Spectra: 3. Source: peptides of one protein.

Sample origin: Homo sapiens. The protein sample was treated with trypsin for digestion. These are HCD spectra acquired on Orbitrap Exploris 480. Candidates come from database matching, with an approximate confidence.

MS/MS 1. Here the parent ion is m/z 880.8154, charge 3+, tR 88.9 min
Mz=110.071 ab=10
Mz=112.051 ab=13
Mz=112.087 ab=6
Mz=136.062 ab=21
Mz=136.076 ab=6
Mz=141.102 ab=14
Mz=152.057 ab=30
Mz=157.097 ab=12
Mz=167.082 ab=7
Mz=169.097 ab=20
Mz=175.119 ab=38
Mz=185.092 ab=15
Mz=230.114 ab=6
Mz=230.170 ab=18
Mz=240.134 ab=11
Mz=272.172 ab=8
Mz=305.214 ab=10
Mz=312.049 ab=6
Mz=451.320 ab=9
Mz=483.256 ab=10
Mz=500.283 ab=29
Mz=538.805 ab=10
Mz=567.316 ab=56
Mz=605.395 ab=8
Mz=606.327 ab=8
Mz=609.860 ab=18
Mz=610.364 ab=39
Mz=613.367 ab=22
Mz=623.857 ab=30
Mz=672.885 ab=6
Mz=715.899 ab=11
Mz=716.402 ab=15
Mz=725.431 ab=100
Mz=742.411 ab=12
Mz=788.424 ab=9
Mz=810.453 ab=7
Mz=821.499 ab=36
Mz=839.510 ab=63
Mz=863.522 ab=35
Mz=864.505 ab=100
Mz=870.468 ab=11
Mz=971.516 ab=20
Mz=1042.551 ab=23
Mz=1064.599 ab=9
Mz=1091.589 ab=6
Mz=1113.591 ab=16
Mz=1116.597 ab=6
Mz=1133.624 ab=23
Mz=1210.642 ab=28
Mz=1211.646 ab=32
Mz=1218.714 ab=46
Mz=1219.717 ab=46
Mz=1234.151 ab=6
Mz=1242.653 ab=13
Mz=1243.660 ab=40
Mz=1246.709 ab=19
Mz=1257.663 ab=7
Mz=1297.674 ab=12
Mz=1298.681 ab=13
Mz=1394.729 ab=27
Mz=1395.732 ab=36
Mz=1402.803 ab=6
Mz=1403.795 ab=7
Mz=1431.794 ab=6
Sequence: (+304.21)-SRQELASGLPSPAATQELPVER
Assignment confidence: near certain, 99%
Labelled peaks:
b8++: 567.316
a9: 1218.714
a9 M+1: 1219.717
y1: 175.119
y13 M+1: 1395.732
y11 M+1: 1211.646
b9++: 623.857
y4: 500.283
y11: 1210.642
y13: 1394.729
y9: 1042.551
b8: 1133.624
y5: 613.367
y8: 971.516
b9: 1246.709
y10: 1113.591
b11++ M+1: 716.402
y12 M+1: 1298.681
y6: 742.411
y12: 1297.674
y7: 870.468
internal PAA: 240.134
b11++: 715.899
whole tag: 305.214
b7++: 538.805
y4-NH3: 483.256
b4-NH3: 788.424
b8-NH3: 1116.597
immonium R-NH3: 112.087

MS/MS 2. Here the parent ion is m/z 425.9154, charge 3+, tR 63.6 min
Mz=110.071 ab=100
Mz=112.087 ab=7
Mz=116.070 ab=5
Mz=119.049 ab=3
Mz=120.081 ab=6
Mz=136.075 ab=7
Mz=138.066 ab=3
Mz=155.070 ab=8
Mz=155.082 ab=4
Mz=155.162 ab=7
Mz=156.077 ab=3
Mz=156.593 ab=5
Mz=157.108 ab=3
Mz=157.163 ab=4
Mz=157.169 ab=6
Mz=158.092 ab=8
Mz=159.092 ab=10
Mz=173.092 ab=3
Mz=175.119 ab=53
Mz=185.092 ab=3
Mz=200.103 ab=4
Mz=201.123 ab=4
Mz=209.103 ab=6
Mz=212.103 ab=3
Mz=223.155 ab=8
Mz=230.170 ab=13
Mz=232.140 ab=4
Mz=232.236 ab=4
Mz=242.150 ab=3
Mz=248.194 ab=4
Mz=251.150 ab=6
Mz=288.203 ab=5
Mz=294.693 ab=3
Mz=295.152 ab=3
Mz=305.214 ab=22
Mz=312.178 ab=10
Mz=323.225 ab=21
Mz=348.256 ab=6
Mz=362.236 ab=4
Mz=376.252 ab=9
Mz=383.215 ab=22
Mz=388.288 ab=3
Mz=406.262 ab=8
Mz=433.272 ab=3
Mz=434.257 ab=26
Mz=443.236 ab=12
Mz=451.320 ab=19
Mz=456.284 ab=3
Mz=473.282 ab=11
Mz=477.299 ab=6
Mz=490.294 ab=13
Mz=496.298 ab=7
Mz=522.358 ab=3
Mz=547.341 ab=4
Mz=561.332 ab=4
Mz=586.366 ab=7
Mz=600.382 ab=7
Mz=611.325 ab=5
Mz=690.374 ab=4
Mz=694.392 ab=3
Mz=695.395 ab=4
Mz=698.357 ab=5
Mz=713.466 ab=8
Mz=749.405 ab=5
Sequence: (+304.21)-ANAEIAQVR
Assignment confidence: near certain, 98%
Labelled peaks:
y1: 175.119
whole tag: 305.214
b2: 490.294
y4: 473.282
b1: 376.252
y1-NH3: 158.092
y5: 586.366
immonium R-NH3: 112.087
a1: 348.256
b3: 561.332
b4: 690.374
y1-H2O: 157.108

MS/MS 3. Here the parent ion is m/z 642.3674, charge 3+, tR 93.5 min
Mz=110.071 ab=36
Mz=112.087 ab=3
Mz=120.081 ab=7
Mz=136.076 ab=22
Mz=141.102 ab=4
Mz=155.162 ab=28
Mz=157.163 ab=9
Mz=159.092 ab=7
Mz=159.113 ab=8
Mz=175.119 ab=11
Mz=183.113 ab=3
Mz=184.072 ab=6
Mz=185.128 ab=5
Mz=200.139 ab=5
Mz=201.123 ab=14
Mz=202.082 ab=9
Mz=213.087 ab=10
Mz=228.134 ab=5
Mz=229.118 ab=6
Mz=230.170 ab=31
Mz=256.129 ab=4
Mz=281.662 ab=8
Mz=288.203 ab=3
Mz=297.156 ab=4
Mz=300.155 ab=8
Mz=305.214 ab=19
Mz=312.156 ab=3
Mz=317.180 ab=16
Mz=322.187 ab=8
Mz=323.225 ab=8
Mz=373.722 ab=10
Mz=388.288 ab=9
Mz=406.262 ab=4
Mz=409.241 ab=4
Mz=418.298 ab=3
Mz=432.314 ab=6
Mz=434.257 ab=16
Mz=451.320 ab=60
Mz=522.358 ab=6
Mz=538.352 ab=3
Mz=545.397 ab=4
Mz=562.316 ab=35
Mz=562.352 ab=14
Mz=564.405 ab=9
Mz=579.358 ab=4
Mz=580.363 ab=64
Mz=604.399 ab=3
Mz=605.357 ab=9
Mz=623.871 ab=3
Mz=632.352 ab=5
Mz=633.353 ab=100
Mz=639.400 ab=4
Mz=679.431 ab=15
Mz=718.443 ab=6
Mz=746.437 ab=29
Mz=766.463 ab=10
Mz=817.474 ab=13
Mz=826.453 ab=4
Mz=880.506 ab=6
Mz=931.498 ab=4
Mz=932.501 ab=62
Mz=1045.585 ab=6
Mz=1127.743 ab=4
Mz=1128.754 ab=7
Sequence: (+304.21)-EQALADLNSVEK(+304.21)
Assignment confidence: near certain, 99%
Labelled peaks:
b3: 633.353
y2: 580.363
b6: 932.501
y1: 451.320
b2: 562.316
b4: 746.437
whole tag: 305.214
b1: 434.257
y3: 679.431
internal DL-CO: 201.123
y2-H2O: 562.352
b5: 817.474
y4: 766.463
a3: 605.357
internal NS: 202.082
internal LAD: 300.155
y5: 880.506
internal NS-H2O: 184.072
internal DL: 229.118
a4: 718.443
b7: 1045.585
internal LN: 228.134
internal AL: 185.128
internal LN-CO: 200.139
a1: 406.262

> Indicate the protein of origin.
Transforming acidic coiled-coil-containing protein 2 (TACC2, O95359).